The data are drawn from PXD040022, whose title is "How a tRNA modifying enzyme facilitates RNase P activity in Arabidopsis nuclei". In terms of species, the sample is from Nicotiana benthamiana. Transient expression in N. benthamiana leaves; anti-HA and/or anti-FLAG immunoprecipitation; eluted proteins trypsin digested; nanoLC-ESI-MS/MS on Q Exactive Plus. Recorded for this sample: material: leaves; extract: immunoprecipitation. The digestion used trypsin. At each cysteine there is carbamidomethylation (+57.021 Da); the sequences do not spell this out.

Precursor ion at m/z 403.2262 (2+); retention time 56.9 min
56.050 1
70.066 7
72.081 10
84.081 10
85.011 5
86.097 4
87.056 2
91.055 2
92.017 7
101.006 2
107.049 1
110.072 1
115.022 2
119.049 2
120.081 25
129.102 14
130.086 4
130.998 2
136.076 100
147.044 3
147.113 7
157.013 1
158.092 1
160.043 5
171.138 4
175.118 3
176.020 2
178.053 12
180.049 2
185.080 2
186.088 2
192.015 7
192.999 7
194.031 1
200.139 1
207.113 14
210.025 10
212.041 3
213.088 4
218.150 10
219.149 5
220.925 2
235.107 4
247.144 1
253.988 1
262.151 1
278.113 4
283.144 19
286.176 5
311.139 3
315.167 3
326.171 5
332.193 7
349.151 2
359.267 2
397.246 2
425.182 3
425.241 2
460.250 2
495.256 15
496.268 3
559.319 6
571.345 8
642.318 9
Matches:
- YAPDLVK - about even, 55%
Observed mass: 804.438 Da
Peak assignments: 147.113 y1 | 359.267 y3 | 571.345 y5 | 286.176 y5²⁺ | 235.107 b2 | 129.102 y1-H2O | 130.086 y1-NH3 | 207.113 a2 | 326.171 internal-PDL | 425.241 internal-PDLV | 70.066 immonium P | 72.081 immonium V | 84.081 immonium K-NH3 | 86.097 immonium L/I | 136.076 immonium Y